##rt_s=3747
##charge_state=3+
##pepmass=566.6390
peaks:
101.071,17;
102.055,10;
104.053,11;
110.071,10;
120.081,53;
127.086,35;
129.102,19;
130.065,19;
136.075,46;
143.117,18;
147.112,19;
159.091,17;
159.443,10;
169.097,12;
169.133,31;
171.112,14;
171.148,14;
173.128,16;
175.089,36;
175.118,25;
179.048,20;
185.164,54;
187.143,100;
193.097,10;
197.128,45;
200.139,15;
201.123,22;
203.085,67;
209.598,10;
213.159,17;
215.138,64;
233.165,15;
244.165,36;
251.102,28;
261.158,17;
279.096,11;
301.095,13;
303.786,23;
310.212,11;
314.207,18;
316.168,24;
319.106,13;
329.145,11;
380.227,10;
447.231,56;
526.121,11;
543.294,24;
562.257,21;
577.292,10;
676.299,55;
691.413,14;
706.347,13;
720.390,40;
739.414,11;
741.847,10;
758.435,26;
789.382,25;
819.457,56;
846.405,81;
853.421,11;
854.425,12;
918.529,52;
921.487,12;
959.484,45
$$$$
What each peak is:
* 175.118 = y1 +R
* 447.231 = y5
* 562.257 = y6 +D
* 676.299 = y7 +N
* 789.382 = y8 +L
* 846.405 = y9 +G
* 959.484 = y10 +I
* 203.085 = b2 +AM
* 316.168 = b3 +L
* 543.294 = b6 +VGA
* 739.414 = b8 +PV
* 175.089 = a2
* 310.212 = int PVI
* 104.053 = imm. M
Interpretation: AMLVGAPVIGLNDSGGAR
How sure: 99%
Chemical formula: C72H124N22O23S; Calculated monoisotopic mass: 1696.8930 Da; Explained intensity: 29%; Bonds covered: 10 of 17; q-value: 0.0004; Protein: Propionyl-CoA carboxylase beta chain, mitochondrial (LOC116286817, A0A6P8H929)

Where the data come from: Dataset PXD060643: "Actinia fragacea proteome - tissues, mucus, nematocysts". Organism of origin: Actinia fragacea. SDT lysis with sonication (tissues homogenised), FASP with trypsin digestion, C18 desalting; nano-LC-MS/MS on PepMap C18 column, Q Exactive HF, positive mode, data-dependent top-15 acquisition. Conditions of this sample: material: nematocysts; extract: SDT buffer protein extract, trypsin digest. Proteins were subjected to digestion with trypsin. Mass spectrometer used: Q Exactive HF.